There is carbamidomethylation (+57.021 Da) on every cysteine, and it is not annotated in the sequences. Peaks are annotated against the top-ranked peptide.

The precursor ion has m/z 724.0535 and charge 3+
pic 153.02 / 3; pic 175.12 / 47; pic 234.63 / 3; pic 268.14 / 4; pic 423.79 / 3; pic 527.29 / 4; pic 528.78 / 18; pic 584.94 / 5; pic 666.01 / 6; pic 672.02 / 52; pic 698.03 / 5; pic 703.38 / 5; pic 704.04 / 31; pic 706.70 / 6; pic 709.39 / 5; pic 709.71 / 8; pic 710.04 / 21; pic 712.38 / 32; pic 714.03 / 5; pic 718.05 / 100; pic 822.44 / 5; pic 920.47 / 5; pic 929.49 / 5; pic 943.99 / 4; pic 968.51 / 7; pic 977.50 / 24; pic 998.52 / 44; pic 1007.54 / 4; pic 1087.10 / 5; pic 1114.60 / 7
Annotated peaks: parent-H2O+++ 718.05, y1 175.12, b19++ 998.52, y7-H2O 712.38, b9++ 528.78, y11 1114.60, y16++ 822.44, b18++ 920.47, b2-NH3 268.14, b4 527.29
Top candidate: QRLESAQSRPISSPTGSGRR [low]
Precursor neutral mass: 2169.139 Da

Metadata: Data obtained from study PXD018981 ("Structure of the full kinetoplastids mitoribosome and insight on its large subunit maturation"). Species in the dataset: Leishmania tarentolae and Trypanosoma cruzi cruzi. Proteins were digested with trypsin. Measurements were performed with Q Exactive as the instrument.